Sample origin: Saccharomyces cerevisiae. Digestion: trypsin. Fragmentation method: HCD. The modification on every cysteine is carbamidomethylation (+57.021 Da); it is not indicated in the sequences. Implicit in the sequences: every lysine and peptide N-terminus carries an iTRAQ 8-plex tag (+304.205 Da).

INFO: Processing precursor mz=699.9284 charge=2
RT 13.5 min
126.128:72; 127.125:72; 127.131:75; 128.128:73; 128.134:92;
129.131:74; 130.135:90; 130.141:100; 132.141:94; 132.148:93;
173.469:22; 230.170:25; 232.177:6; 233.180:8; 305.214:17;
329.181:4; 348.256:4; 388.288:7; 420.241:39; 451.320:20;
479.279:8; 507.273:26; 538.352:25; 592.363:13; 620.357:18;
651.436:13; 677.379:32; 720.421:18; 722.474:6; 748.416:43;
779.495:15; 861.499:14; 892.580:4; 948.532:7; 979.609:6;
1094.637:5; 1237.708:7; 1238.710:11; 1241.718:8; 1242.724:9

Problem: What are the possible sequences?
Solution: DSLGALSK (prob. 99%)

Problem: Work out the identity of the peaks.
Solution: 451.320 (y1), 538.352 (y2), 651.436 (y3), 722.474 (y4), 779.495 (y5), 892.580 (y6), 979.609 (y7), 420.241 (b1), 507.273 (b2), 620.357 (b3), 677.379 (b4), 748.416 (b5), 861.499 (b6), 948.532 (b7), 479.279 (a2), 592.363 (a3), 720.421 (a5), 329.181 (int SLGA), 305.214 (intact tag)

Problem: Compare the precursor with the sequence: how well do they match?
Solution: The error is +5.9 ppm, given a calculated m/z of 699.9243.

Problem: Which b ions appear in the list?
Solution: b1, b2, b3, b4, b5, b6 and b7.

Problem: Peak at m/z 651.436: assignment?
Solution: Peak at m/z 651.436, assigned y3: the last 3 residues (LSK), charge 1+.